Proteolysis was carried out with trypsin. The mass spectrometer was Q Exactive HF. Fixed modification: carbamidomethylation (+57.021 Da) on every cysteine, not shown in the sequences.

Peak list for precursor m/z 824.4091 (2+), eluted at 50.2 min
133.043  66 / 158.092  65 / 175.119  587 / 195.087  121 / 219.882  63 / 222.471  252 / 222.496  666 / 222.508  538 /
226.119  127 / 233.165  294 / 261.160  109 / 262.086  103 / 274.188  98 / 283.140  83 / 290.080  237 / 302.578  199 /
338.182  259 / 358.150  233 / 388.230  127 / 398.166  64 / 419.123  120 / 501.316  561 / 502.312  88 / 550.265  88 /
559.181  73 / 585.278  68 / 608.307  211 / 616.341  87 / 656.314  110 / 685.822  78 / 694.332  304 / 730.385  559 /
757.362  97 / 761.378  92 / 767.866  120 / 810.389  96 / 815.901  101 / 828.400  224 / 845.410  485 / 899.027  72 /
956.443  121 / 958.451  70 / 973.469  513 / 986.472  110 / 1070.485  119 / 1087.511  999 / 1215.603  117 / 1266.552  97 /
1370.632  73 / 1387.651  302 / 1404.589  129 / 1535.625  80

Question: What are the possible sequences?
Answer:
* LFGDKNQDNDLNVR 99%

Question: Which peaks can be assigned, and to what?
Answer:
* 175.119 = y(1)
* 274.188 = y(2)
* 388.230 = y(3)
* 501.316 = y(4)
* 616.341 = y(5)
* 730.385 = y(6)
* 845.410 = y(7)
* 973.469 = y(8)
* 1087.511 = y(9)
* 1215.603 = y(10)
* 608.307 = y(10)^2+
* 1387.651 = y(12)
* 694.332 = y(12)^2+
* 767.866 = y(13)^2+
* 261.160 = b(2)
* 158.092 = y(1)-NH3
* 956.443 = y(8)-NH3
* 1070.485 = y(9)-NH3
* 1370.632 = y(12)-NH3
* 685.822 = y(12)-NH3^2+
* 233.165 = a(2)
* 815.901 = precursor-NH3^2+